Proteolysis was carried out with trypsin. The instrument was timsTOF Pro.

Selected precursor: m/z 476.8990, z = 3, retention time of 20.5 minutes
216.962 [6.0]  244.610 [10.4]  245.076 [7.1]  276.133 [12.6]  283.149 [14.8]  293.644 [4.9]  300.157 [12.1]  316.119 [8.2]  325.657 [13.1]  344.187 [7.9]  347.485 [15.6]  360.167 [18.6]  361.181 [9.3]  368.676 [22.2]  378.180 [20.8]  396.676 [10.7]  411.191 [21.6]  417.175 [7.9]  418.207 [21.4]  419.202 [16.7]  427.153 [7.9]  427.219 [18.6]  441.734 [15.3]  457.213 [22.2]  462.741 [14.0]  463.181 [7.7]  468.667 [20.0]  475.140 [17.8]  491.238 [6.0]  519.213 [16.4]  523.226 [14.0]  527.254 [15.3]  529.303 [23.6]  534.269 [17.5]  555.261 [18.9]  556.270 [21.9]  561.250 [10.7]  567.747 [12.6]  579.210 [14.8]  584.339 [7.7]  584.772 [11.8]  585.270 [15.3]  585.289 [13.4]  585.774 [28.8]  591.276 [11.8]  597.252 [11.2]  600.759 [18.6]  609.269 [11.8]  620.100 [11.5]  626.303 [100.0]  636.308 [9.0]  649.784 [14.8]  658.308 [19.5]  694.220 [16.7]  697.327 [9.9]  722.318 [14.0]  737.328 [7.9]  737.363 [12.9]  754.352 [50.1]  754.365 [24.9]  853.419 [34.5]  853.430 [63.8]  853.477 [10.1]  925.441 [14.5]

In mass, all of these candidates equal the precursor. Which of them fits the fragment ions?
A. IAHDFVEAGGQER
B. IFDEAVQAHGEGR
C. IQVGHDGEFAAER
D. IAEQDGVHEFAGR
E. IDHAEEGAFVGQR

Candidate B, IFDEAVQAHGEGR. In terms of matched b and y ions, the counts are 1 for A, 11 for B, 1 for C, 1 for D and 1 for E.

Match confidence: high
Assignments: y3 at 361.181, y4 at 418.207, y5 at 555.261, y6 at 626.303, y7 at 754.365, y8 at 853.430, y8^2 at 427.219, y9^2 at 462.741, y10^2 at 527.254, y11^2 at 584.772, y12^2 at 658.308, y6-NH3 at 609.269, y7-NH3 at 737.328, y7-H2O^2 at 368.676, y12-NH3^2 at 649.784, int. EAV at 300.157, int. FDEA at 463.181, y11^2 isotope at 585.270